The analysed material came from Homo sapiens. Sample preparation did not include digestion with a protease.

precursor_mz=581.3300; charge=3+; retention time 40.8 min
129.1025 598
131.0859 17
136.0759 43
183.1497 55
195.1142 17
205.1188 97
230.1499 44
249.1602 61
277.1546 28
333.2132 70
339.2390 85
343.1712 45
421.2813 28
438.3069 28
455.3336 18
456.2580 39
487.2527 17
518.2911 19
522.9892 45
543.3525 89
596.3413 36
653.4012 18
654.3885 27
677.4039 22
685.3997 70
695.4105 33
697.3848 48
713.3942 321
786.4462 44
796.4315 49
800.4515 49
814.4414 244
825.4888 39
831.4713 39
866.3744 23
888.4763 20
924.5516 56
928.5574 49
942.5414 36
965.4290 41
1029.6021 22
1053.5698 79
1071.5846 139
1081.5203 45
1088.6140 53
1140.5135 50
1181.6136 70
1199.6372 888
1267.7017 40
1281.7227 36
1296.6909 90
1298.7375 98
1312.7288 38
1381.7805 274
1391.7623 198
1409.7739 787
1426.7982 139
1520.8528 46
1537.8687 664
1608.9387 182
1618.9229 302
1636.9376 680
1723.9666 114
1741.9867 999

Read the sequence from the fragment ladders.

The precursor ion (m/z 581.3300, charge 3+) has a neutral mass of 1740.968 Da.

y ions read from the C-terminal end; the starting point is water plus a proton (19.018):
y2 205.1188: +186.1010 = perhaps S + V (order unknown)
y3 333.2132: +128.0944 = K
y5 543.3525: +210.1393 = perhaps L/I + P (order unknown)
y7 800.4515: +257.0990 = perhaps A + W, or E + Q (order unknown)
y9 1029.6021: +229.1506 = perhaps K + T (order unknown)
Intact peptide (MH+) less the final y ion: 712.37 = an unassigned stretch

The b ladder begins at 1.007 (a proton) and is read from the N-terminus:
b 343.1712: +342.1639 = perhaps R + W (order unknown)
b 456.2580: +113.0868 = L/I
b 713.3942: +257.1362 = perhaps A + W, or E + K, or R + T (order unknown)
b 814.4414: +101.0472 = T
b 942.5414: +128.1000 = K
b 1071.5846: +129.0432 = E
b 1199.6372: +128.0526 = Q
b 1296.6909: +97.0537 = P
b 1409.7739: +113.0830 = L/I
b 1537.8687: +128.0948 = K
b 1636.9376: +99.0689 = V
Going from the last b ion to the whole peptide (MH+ minus water): 87.03 = S

Sequence with mass gaps: [342.1639]L[257.1362]TKEQPLKVS. Any L could be I.

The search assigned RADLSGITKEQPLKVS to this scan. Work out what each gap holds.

342.1639: RAD, 342.165 by calculation
257.1362: SGI, 257.138 by calculation
Whole peptide: calculated 1740.973 Da, measured 1740.968.

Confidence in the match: confident
Matched peaks: y2 at 205.1188; y3 at 333.2132; y5 at 543.3525; y7 at 800.4515; y9 at 1029.6021; b3 at 343.1712; b4 at 456.2580; b7 at 713.3942; b8 at 814.4414; b9 at 942.5414; b10 at 1071.5846; b11 at 1199.6372; b12 at 1296.6909; b13 at 1409.7739; b14 at 1537.8687; b15 at 1636.9376; y6-H2O at 653.4012; y6-NH3 at 654.3885; b8-H2O at 796.4315; b10-H2O at 1053.5698; b13-H2O at 1391.7623; b14-NH3 at 1520.8528; b15-H2O at 1618.9229; a7 at 685.3997; a8 at 786.4462; a13 at 1381.7805; a15 at 1608.9387; p at 1741.9867; internal TK at 230.1499; internal PLK at 339.2390; internal PLKV at 438.3069; internal TKEQ at 487.2527